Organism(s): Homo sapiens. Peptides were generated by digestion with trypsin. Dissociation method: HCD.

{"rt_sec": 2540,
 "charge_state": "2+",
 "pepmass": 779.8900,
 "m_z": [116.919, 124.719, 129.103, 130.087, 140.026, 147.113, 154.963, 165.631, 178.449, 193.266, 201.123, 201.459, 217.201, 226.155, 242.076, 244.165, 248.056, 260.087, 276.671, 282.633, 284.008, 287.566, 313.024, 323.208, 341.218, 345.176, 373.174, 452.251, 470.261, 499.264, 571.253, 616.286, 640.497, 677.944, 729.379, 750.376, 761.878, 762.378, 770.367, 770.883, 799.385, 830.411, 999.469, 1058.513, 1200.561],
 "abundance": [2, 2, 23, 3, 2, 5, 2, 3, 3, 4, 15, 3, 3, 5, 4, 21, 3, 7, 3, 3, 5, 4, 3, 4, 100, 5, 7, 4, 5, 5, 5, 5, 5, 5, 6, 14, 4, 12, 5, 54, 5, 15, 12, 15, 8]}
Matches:
- GSDIKDLTVC[Carbamidomethyl]EPPK - about even, 50%
- GSDIKDITVC[Carbamidomethyl]EPPK - about even, 50%
Leucine and isoleucine cannot be told apart here.
Measured neutral mass: 1557.765 Da
Labelled peaks (best match): {"y1-H2O": 129.103, "y1-NH3": 130.087, "y1": 147.113, "int. TV": 201.123, "y2-H2O": 226.155, "b3-H2O": 242.076, "y2": 244.165, "b3": 260.087, "y3-H2O": 323.208, "y3": 341.218, "a4": 345.176, "b4": 373.174, "y4-H2O": 452.251, "y4": 470.261, "b6": 616.286, "b7": 729.379, "precursor-H2O++": 770.883, "b8": 830.411, "y9": 1058.513, "b11-H2O": 1200.561}